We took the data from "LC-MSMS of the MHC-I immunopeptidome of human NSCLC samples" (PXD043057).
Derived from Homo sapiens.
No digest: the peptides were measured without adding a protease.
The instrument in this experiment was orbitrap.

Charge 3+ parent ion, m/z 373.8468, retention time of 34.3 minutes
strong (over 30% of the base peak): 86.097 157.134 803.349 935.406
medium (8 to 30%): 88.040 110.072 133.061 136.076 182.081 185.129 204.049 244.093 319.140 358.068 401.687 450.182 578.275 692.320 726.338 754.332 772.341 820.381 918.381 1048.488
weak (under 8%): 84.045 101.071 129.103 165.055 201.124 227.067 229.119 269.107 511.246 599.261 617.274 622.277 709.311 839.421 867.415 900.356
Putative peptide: ALDQNKMHY (near certain, 99%)
Formula: C48H74N14O15S | Theoretical neutral mass: 1118.5179 Da | Intensity explained: 77% | Bonds covered: 8 of 8 | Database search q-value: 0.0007 | Protein's organism: Homo sapiens | Observed mass: 1118.519 Da
Peak annotations:
- 84.045: immonium Q-NH3
- 86.097: immonium L/I
- 88.040: immonium D
- 101.071: immonium Q
- 110.072: immonium H
- 136.076: immonium Y
- 157.134: a2
- 182.081: y1
- 185.129: b2
- 201.124: int. LD-CO
- 229.119: int. LD
- 244.093: int. DQ
- 269.107: int. MH
- 319.140: y2
- 450.182: y3
- 511.246: int. NKMH
- 578.275: y4
- 692.320: y5
- 803.349: y6-NH3
- 820.381: y6
- 918.381: y7-NH3
- 935.406: y7
- 1048.488: y8